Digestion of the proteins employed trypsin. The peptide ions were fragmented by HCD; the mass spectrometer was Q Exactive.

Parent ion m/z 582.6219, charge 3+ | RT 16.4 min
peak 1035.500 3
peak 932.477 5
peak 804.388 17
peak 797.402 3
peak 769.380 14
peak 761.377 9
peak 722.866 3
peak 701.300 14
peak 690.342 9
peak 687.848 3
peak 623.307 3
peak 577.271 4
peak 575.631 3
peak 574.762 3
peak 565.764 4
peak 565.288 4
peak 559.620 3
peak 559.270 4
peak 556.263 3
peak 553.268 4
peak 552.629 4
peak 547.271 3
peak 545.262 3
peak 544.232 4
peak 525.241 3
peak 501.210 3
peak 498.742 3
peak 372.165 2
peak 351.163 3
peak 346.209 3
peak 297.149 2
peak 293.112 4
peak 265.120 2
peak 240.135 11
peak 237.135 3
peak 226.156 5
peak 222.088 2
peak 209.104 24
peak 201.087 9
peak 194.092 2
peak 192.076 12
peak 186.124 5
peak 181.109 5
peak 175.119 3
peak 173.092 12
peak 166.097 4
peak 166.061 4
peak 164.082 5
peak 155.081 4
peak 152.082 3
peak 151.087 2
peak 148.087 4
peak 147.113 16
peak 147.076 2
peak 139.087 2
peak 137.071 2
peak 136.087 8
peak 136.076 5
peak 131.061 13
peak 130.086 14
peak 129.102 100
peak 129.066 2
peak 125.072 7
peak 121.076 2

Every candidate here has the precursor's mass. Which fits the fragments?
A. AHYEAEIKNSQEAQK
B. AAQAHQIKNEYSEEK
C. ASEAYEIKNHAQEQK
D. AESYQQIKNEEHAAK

Option A: AHYEAEIKNSQEAQK. Matching b and y ions: 10 for A, 1 for B, 1 for C and 2 for D.

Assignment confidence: 99%
Marked peaks: 129.10 y1-18 | 130.09 y1-17 | 136.08 Y immonium | 147.11 y1 | 181.11 a2 | 209.10 b2 | 346.21 y3 | 372.17 b3 | 501.21 b4 | 687.85 y12^2 | 690.34 y6 | 769.38 y13^2 | 804.39 y7 | 932.48 y8